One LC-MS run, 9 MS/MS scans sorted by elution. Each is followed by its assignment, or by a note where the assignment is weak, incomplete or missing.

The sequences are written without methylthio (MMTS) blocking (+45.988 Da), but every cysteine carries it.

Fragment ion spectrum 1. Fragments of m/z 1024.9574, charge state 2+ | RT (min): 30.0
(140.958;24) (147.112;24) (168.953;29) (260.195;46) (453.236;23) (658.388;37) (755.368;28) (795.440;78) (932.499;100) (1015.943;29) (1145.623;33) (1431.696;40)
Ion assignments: 147.112 is y1+ +K, 260.195 is y2+ +I, 658.388 is y6+, 795.440 is y7+ +H, 932.499 is y8+ +H, 1145.623 is y10+ +NV, 1431.696 is y13+ +GND, 1015.943 is prec-H2O++
Possible identities:
- ESDGNN(deam)GNDNVHHNNAVIK, probability 0.85
Taxon: Saccharomyces cerevisiae; Order not shown by the fragments: E1-N6, G7-D9, N10-V11, N14-V17

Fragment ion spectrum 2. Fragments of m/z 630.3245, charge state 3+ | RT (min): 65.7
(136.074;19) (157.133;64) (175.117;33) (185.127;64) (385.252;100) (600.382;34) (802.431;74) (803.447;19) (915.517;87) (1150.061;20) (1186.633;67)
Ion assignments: 175.117 is y1+ +R, 385.252 is y3+ +PI, 600.382 is y5+ +SK, 802.431 is y7+ +SD, 915.517 is y8+ +L, 1186.633 is y11+ +N(deam)GV, 185.127 is b2+ +LA, 157.133 is a2+
Possible identities:
- LASTENSN(deam)GVLSDSKPIR, probability 0.85
Taxon: Saccharomyces cerevisiae; Order not shown by the fragments: L1-A2, S3-S7, N8-V10, S12-D13, S14-K15, P16-I17

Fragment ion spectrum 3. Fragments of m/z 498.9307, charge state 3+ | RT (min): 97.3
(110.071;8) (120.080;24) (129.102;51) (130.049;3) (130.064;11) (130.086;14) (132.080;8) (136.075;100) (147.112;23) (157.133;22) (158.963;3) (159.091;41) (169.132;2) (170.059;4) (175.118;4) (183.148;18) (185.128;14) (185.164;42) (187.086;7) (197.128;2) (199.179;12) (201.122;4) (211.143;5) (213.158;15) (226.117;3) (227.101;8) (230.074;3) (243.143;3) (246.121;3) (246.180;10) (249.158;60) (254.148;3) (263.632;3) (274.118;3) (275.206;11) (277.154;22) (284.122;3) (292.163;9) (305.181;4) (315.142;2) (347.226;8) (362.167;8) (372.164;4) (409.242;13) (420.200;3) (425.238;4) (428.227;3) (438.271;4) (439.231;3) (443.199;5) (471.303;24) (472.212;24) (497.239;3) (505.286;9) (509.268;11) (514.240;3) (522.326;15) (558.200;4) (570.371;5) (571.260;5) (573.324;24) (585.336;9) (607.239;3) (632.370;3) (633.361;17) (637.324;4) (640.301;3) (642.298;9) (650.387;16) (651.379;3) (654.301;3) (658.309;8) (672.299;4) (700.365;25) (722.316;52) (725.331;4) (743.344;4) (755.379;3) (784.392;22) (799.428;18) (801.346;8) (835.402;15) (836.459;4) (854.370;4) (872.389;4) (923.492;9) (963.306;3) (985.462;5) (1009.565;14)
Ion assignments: 147.112 is y1+ +K, 246.180 is y2+ +V, 409.242 is y3+ +Y, 522.326 is y4+ +L, 650.387 is y5+ +Q, 836.459 is y6+ +W, 923.492 is y7+ +S, 243.143 is b2+ +NK, 472.212 is b4+ +ND, 658.309 is b6+ +VS, 129.102 is y1-H2O+, 130.086 is y1-NH3+, 633.361 is y5-NH3+, 226.117 is b2-NH3+, 640.301 is b6-H2O+, 428.227 is WQL internal, 136.075 is imm(Y), 159.091 is imm(W)
Possible identities:
- NKNDVSWQLYVK via the M+1 peak, probability 0.99
Taxon: Saccharomyces cerevisiae; Order not shown by the fragments: N1-K2, N3-D4

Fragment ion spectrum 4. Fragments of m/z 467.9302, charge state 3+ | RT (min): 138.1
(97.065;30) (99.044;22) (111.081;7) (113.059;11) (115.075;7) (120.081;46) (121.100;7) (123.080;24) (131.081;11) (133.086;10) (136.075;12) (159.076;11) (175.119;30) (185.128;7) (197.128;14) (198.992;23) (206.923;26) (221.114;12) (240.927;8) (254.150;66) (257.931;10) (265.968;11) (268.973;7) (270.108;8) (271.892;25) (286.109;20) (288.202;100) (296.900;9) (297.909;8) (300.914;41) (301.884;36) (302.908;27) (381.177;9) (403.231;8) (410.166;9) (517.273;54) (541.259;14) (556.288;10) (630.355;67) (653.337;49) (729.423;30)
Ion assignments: 175.119 is y1+ +R, 288.202 is y2+ +L, 403.231 is y3+ +D, 517.273 is y4+ +N, 630.355 is y5+ +L, 729.423 is y6+ +V, 159.076 is b2+ +AS, 270.108 is b3-H2O+, 541.259 is b6-H2O+, 131.081 is a2+
Possible identities:
- ASEISALVLNDLR via the M+1 peak, probability 0.99
Taxon: Saccharomyces cerevisiae; Order not shown by the fragments: A1-S2, E3-L7

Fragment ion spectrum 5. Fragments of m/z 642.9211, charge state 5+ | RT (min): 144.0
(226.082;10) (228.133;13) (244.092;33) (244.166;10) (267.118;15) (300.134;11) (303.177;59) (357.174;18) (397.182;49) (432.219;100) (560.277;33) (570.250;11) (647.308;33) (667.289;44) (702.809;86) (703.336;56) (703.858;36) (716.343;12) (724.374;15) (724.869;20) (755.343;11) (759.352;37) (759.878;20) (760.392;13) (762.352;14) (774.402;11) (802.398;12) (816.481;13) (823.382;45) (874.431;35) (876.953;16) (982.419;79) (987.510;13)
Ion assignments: 303.177 is y2+ +QR, 432.219 is y3+ +E, 560.277 is y4+ +Q, 647.308 is y5+ +S, 874.431 is y7+ +LN, 987.510 is y8+ +L, 982.419 is b8+, 667.289 is b11++ +VHD, 702.809 is b12++ +A, 759.352 is b13++ +I, 823.382 is b14++ +Q, 724.374 is y12-H2O++, 724.869 is y12-NH3++, 774.402 is y13-NH3++, 228.133 is QV internal
Possible identities:
- SDTYRFPDVHDAIQVQVNHLLNSQEQR via the M+1 peak, probability 0.85
Taxon: Saccharomyces cerevisiae; Order not shown by the fragments: S1-D8, V9-D11, V15-H19, L21-N22, Q26-R27

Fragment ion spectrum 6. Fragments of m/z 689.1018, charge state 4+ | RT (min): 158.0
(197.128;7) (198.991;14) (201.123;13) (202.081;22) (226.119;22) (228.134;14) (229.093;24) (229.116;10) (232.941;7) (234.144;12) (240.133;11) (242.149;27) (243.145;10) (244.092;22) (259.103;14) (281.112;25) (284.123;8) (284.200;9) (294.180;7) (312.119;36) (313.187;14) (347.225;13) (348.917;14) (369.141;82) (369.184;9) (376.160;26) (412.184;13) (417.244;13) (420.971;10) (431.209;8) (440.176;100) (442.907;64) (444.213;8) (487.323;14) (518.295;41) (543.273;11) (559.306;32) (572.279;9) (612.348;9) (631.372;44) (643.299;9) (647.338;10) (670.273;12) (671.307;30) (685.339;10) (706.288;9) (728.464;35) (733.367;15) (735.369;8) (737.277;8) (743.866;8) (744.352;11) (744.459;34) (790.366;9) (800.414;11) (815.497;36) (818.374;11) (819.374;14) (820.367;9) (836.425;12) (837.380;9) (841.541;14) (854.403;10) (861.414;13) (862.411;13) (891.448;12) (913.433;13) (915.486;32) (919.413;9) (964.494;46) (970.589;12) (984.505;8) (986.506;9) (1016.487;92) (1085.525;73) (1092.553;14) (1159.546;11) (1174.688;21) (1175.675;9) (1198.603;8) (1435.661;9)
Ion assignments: 234.144 is y2+ +SK, 347.225 is y3+ +L, 559.306 is y5+ +PD, 733.367 is y7+ +SS, 1016.487 is y10+ +PAD, 743.866 is y14++, 800.414 is y15++ +I, 229.093 is b2+ +NN, 376.160 is b3+ +F, 854.403 is b7+, 685.339 is y13-H2O++, 891.448 is y17-NH3++, 837.380 is b7-NH3+
Possible identities:
- NNFYTTLVQAIVENKPADSSPDLSK via the M+2 peak, probability 0.85
Taxon: Saccharomyces cerevisiae; Order not shown by the fragments: Y4-L7, V8-A10, V12-K15, P16-D18, P21-D22, S24-K25

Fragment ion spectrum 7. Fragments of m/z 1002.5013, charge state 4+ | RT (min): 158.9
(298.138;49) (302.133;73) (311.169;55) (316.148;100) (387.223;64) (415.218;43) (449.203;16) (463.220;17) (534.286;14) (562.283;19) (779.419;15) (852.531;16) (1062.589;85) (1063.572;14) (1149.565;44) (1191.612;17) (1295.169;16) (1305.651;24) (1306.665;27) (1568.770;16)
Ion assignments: 779.419 is y6+, 1062.589 is y9+ +PSV, 1191.612 is y10+ +E, 1305.651 is y11+ +N, 316.148 is b3+ +ISD, 415.218 is b4+ +V, 562.283 is b5+ +F, 298.138 is b3-H2O+, 387.223 is a4+, 534.286 is a5+, 302.133 is SDV internal, 311.169 is PVN internal, 1306.665 is y11+ isotope
Possible identities:
- ISDVFPVNPSTFDKVENMSELTHLNEPSVLYNLEK via the M+1 peak, probability 0.55

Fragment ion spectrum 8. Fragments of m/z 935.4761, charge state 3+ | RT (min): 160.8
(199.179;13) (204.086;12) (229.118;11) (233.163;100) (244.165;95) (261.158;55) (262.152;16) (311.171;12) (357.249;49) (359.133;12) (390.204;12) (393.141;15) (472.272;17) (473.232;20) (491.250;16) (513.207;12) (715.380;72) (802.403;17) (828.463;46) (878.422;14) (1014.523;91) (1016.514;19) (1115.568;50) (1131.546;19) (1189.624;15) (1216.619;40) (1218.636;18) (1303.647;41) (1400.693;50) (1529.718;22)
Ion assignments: 244.165 is y2+ +PK, 357.249 is y3+ +L, 472.272 is y4+ +D, 715.380 is y6+ +GW, 828.463 is y7+ +I, 1014.523 is y9+ +GE, 1115.568 is y10+ +T, 1216.619 is y11+ +T, 1303.647 is y12+ +S, 1400.693 is y13+ +P, 261.158 is b2+ +FI, 390.204 is b3+ +E, 491.250 is b4+ +T, 473.232 is b4-H2O+, 802.403 is b7-NH3+, 233.163 is a2+, 229.118 is DL internal, 359.133 is GWD internal
Possible identities:
- FIETLNTLLEDNPSTTGEIGWDLPK via the M+1 peak, probability 0.95
Taxon: Saccharomyces cerevisiae; Order not shown by the fragments: F1-I2, L5-N12, G17-E18, G20-W21, P24-K25

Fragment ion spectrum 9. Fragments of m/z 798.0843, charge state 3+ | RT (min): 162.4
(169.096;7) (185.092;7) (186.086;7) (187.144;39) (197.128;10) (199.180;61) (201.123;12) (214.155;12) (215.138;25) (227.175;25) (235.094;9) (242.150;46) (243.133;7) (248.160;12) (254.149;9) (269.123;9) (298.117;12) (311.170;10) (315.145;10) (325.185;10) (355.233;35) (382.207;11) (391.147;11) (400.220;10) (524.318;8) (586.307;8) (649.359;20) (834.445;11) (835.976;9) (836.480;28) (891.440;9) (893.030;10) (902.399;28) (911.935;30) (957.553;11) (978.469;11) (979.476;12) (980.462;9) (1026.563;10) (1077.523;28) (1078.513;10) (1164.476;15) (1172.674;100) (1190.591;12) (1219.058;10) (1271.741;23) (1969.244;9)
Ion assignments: 248.160 is y2+ +TK, 1077.523 is y9+, 1190.591 is y10+ +I, 911.935 is y16++, 227.175 is b2+ +LI, 355.233 is b3+ +Q, 199.180 is a2+
Possible identities:
- LIQLTPSVCSIISDVERNETK via the M+1 peak, probability 0.90
Taxon: Saccharomyces cerevisiae; Order not shown by the fragments: L4-T5, P6-I11, S13-E19, T20-K21

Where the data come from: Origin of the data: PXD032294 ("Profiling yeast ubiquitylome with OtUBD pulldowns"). Source species: Saccharomyces cerevisiae. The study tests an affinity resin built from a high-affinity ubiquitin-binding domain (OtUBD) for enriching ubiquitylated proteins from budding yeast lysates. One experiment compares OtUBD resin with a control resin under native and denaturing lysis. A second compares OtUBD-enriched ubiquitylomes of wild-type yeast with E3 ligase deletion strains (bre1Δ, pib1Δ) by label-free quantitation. Enzyme: trypsin. Acquired on Q Exactive.